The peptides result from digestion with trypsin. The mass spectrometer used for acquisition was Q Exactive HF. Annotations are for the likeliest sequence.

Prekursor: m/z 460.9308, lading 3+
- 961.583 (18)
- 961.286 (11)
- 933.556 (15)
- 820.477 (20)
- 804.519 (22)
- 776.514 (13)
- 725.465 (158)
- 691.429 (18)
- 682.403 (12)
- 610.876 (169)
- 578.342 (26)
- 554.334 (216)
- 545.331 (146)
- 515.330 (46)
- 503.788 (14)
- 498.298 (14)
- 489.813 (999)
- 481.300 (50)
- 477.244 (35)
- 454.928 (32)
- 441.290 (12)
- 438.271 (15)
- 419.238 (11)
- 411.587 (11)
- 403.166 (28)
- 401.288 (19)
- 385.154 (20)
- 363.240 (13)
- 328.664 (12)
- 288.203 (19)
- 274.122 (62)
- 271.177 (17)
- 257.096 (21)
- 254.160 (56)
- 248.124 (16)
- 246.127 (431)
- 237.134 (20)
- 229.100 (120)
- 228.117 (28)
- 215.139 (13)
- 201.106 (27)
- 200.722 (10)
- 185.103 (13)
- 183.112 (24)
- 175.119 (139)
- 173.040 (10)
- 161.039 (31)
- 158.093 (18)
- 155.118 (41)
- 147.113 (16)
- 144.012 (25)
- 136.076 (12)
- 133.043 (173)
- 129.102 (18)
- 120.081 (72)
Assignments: -
Possible peptides: no peptide assigned
Measured neutral mass: 1379.771 Da